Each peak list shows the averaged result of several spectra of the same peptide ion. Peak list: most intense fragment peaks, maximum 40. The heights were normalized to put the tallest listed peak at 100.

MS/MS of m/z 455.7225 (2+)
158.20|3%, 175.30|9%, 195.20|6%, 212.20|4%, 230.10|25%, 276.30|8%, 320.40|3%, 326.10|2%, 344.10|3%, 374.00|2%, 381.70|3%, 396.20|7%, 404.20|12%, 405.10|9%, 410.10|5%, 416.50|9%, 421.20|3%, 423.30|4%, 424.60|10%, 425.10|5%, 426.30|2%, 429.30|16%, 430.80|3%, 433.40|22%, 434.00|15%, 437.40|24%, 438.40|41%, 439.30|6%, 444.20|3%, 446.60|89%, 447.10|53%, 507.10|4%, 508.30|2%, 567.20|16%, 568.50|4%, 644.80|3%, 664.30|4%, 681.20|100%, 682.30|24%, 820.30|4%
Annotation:
175.30 → y1
276.30 → y2
404.20 → y3
567.20 → y4
681.20 → y5
230.10 → b2
344.10 → b3
507.10 → b4
158.20 → y1-NH3
664.30 → y5-NH3
212.20 → b2-H2O
326.10 → b3-H2O
446.60 → parent-H2O²⁺
682.30 → y5+i
First choice: TQNYQTR (almost certain)
PTMs: none
Molecular formula: C37H59N13O14
Intensity explained: 54%
Cleavages seen: 5 of 6
Stretches of unproven order: T1-Q2

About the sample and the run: Origin (species): Escherichia coli. Which fragmentation method? CID. The fragment scans are low resolution (about ±0.5 m/z).